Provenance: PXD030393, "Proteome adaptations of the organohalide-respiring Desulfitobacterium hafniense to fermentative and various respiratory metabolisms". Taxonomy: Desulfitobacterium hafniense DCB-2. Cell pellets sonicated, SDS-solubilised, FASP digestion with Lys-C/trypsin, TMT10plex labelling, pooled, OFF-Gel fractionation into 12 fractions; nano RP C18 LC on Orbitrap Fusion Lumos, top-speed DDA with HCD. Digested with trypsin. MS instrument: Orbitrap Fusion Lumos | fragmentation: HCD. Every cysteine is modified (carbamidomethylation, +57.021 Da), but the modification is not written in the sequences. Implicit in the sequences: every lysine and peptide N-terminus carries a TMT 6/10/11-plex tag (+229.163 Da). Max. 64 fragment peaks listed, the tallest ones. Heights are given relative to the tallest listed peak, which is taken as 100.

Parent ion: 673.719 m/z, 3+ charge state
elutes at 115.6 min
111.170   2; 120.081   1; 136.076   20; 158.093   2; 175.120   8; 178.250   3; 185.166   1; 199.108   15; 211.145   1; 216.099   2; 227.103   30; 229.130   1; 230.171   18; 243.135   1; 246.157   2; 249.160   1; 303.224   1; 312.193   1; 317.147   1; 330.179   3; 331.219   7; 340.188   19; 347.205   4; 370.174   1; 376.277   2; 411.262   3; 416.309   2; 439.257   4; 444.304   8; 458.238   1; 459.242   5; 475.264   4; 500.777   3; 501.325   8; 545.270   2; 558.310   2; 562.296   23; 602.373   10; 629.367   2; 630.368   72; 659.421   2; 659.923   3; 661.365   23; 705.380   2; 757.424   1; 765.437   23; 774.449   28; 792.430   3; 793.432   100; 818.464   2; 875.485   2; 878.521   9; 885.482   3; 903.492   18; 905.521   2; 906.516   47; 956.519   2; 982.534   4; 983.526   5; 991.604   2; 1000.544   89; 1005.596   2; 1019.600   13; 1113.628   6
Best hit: TIGEYILPELVSQTAR
Confidence in the match: confident, 99%
Elemental formula: C88[13C]4H152N21[15N]O28; Backbone bonds with an ion: 15 of 15; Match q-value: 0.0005; Protein: Transcriptional regulator, LysR family (Dhaf_1148, B8G0Z2); Termini: one end was not made by the enzyme
Fragment matches:
111.170   2 (?); 120.081   1 (?); 136.076   20 (immonium Y); 158.093   2 (y1-NH3); 175.120   8 (y1); 178.250   3 (?); 185.166   1 (?); 199.108   15 (int(PE-CO)); 211.145   1 (int(LP)); 216.099   2 (int(SQ)); 227.103   30 (int(PE)); 229.130   1 (y2-NH3); 230.171   18 (cleaved tag); 243.135   1 (int(EL)); 246.157   2 (y2); 249.160   1 (?); 303.224   1 (a1); 312.193   1 (?); 317.147   1 (int(SQT)); 330.179   3 (y3-NH3); 331.219   7 (b1); 340.188   19 (int(LPE)); 347.205   4 (y3); 370.174   1 (?); 376.277   2 (?); 411.262   3 (?); 416.309   2 (a2); 439.257   4 (int(PELV)); 444.304   8 (b2); 458.238   1 (y4-NH3); 459.242   5 (?); 475.264   4 (y4); 500.777   3 (y9++); 501.325   8 (b3); 545.270   2 (y5-NH3); 558.310   2 (?); 562.296   23 (y5); 602.373   10 (a4); 629.367   2 (?); 630.368   72 (b4); 659.421   2 (?); 659.923   3 (?); 661.365   23 (y6); 705.380   2 (?); 757.424   1 (y7-NH3); 765.437   23 (a5); 774.449   28 (y7); 792.430   3 (?); 793.432   100 (b5); 818.464   2 (?); 875.485   2 (?); 878.521   9 (a6); 885.482   3 (y8-H2O); 903.492   18 (y8); 905.521   2 (?); 906.516   47 (b6); 956.519   2 (?); 982.534   4 (y9-H2O); 983.526   5 (y9-NH3); 991.604   2 (a7); 1000.544   89 (y9); 1005.596   2 (?); 1019.600   13 (b7); 1113.628   6 (y10)